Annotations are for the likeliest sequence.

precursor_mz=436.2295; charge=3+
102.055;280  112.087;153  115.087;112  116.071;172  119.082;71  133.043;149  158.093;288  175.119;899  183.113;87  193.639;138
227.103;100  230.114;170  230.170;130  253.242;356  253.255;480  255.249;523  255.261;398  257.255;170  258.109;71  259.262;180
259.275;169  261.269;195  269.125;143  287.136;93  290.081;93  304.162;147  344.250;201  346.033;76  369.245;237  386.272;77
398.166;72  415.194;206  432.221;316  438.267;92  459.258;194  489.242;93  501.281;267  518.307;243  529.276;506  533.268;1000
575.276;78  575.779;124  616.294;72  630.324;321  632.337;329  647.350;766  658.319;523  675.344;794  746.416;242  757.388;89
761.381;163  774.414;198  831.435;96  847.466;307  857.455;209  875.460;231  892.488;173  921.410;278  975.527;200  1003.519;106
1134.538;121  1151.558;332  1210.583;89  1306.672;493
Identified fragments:
imm. E: 102.055
imm. R-NH3: 112.087
imm. C(cam): 133.043
y1-NH3: 158.093
y1: 175.119
b1++: 193.639
int(TQ): 230.114
intact tag: 230.170
int(QE): 258.109
y2-NH3: 287.136
int(C(cam)E): 290.081
y2: 304.162
b1: 386.272
y3-NH3: 415.194
y3: 432.221
a2: 518.307
b2-NH3: 529.276
y4: 533.268
y5: 632.337
a3: 647.350
b3-NH3: 658.319
b3: 675.344
a4: 746.416
b4-NH3: 757.388
y6: 761.381
b4: 774.414
a5: 847.466
b5-H2O: 857.455
b5: 875.460
y7: 921.410
a6: 975.527
b6: 1003.519
precursor: 1306.672
Call: (tmt)-RC(cam)EVTQER
Chance of being right: 0.99
Alternative assignments: none
Modifications: a TMT 6/10/11-plex tag on the N-terminus and carbamidomethylation on C2; Error: +0.3 ppm; Matched intensity: 63%; Bond coverage: 7 of 7; Protein match: Uricase (MGAL_10B013622, A0A8B6BN82); Species: Mytilus galloprovincialis; Residues whose order the peaks leave open: none

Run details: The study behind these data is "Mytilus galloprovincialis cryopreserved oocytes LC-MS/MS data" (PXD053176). Sample: Mytilus galloprovincialis. Sample conditions: material: oocytes; multiplexed conditions: seawater control, DMSO 1.5 M, ethylene glycol 1.5 M, each cryoprotectant with flash freezing or monitored slow freezing; fraction: 1. The peptides come from proteins digested with trypsin. Mass spectrometer: LTQ Orbitrap Elite.